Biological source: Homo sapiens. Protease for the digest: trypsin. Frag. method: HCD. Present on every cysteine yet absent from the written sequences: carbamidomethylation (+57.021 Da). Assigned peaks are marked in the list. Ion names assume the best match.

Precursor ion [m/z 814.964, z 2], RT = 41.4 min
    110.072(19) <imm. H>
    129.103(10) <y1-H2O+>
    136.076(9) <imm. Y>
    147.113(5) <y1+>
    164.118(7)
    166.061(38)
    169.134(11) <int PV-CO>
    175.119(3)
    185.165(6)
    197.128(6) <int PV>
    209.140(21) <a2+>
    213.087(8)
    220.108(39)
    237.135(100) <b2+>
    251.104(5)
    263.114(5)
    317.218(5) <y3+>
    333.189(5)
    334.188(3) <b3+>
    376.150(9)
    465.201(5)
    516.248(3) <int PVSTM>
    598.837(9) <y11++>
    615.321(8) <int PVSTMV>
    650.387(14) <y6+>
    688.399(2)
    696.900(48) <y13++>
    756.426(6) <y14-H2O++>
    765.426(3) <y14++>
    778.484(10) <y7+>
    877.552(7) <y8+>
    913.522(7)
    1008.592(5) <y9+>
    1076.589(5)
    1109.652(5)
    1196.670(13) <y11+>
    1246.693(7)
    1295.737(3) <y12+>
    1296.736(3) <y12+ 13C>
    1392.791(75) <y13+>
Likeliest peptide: VHPVSTMVKGLYGIK (high, 99%)
Theoretical neutral mass: 1627.9120 Da
Bond coverage: 10 of 14
Observed mass: 1627.913 Da